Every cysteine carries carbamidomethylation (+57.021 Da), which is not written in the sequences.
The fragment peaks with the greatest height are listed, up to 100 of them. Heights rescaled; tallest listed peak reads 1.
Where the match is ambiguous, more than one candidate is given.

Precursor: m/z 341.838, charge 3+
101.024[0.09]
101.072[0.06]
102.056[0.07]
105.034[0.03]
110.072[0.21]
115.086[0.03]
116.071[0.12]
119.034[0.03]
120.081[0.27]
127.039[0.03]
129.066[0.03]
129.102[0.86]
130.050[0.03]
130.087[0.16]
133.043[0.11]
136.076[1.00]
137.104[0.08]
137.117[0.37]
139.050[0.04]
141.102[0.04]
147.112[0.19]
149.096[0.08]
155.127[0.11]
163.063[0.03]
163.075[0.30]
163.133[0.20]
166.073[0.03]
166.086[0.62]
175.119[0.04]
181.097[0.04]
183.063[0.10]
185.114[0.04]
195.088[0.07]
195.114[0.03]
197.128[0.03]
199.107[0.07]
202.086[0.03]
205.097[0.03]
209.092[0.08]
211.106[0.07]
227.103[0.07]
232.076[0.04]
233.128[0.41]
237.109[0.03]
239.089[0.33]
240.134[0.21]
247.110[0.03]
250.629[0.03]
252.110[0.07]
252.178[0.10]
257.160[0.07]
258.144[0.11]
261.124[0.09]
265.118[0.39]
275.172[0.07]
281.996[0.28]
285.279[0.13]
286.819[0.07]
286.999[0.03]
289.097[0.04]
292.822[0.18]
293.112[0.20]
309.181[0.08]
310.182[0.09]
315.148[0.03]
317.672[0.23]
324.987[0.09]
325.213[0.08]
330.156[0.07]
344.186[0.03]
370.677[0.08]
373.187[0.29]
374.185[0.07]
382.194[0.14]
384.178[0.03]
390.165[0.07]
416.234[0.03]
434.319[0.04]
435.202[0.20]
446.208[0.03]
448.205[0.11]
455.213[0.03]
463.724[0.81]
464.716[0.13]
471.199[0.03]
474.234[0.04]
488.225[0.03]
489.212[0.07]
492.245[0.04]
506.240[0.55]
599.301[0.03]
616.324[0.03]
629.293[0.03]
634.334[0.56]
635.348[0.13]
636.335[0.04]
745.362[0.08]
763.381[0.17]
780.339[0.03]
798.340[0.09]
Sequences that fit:
* PYEKACQK - 99%
Theoretical neutral mass: 1022.4855 Da
Share of listed intensity explained: 48%
Cleavages seen: 7 of 7
Protein: Glutathione S-transferase omega-1 (GSTO1, P78417)
Order taken from the database: none
Annotated peaks: 136.08 immonium Y, 129.10 y1-H2O, 463.72 y7++, 634.33 y5, 506.24 y4, 233.13 a2, 373.19 y6-H2O++, 317.67 y5++, 435.20 y3, 147.11 y1, 763.38 y6, 130.09 y1-NH3, 382.19 y6++, 258.14 y2-NH3, 133.04 immonium C(cam), 261.12 b2, 745.36 y6-H2O, 257.16 y2-H2O, 275.17 y2, 102.06 immonium E, 489.21 y4-NH3, 390.17 b3, 101.07 immonium Q, 492.25 int(YEKA), 455.21 y7-NH3++, 250.63 b4-H2O++

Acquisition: Source species: Homo sapiens. The sample: material: prostate tissue, FFPE radical prostatectomy; extract: whole cell protein extract, FASP digest; method: super-SILAC spike-in, SAX fractionation, Q Exactive. Fragmentation = HCD.